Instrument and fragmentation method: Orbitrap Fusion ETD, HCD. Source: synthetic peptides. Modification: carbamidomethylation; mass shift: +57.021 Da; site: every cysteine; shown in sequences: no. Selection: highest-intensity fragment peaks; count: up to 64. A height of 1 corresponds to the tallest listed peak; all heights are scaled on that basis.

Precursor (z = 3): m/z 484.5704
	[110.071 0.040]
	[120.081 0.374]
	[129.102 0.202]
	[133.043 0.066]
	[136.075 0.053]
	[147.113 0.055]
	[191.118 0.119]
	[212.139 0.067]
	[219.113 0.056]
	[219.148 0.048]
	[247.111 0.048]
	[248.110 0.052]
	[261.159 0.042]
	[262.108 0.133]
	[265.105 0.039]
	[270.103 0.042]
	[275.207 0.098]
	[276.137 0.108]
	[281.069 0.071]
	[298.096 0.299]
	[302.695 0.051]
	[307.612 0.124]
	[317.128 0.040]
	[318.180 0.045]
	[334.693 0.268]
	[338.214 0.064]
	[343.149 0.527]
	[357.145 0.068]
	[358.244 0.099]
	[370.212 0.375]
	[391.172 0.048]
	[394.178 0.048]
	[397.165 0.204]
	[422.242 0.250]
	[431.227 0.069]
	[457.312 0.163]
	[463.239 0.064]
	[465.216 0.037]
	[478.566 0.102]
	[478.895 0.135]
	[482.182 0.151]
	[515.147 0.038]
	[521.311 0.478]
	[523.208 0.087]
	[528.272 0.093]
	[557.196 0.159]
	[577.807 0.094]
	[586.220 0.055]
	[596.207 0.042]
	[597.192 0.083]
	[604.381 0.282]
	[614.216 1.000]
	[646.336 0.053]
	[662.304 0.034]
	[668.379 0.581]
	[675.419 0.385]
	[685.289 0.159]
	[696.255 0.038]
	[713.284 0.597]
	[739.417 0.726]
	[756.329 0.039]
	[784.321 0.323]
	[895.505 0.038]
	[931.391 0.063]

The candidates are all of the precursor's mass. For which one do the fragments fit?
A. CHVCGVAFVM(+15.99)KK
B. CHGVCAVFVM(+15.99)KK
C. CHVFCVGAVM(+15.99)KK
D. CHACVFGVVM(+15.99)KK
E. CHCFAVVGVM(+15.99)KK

CHVCGVAFVM(+15.99)KK, listed as A. b and y ions matched to peaks: 22 for A, 14 for B, 11 for C, 9 for D and 9 for E.

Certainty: high, 99%
Explained peaks: {"614.216": "b5", "739.417": "y6", "713.284": "b6", "668.379": "y5", "521.311": "y4", "675.419": "y6-CH4SO", "370.212": "y6^2+", "120.081": "immonium F", "784.321": "b7", "298.096": "b2", "604.381": "y5-CH4SO", "334.693": "y5^2+", "422.242": "y3", "397.165": "b3", "129.102": "y1-H2O", "457.312": "y4-CH4SO", "685.289": "a6", "557.196": "b4", "478.895": "precursor-NH3^3+", "307.612": "b5^2+", "191.118": "int(AF-CO)", "276.137": "int(M(+15.99)K)", "478.566": "precursor-H2O^3+", "358.244": "y3-CH4SO", "275.207": "y2", "577.807": "y10^2+", "528.272": "y9^2+", "431.227": "y11^3+", "357.145": "b6^2+", "133.043": "a1", "463.239": "precursor-CH4SO^3+", "338.214": "y6-CH4SO^2+", "931.391": "b8", "219.113": "int(AF)", "147.113": "y1", "586.220": "a5", "646.336": "y11^2+", "302.695": "y5-CH4SO^2+", "394.178": "int(FVM(+15.99))", "247.111": "int(VM(+15.99))", "318.180": "int(VAF)", "596.207": "b5-H2O", "261.159": "y4^2+", "270.103": "a2", "110.071": "immonium H", "317.128": "int(VCG)", "756.329": "a7", "895.505": "y8", "465.216": "int(AFVM(+15.99))"}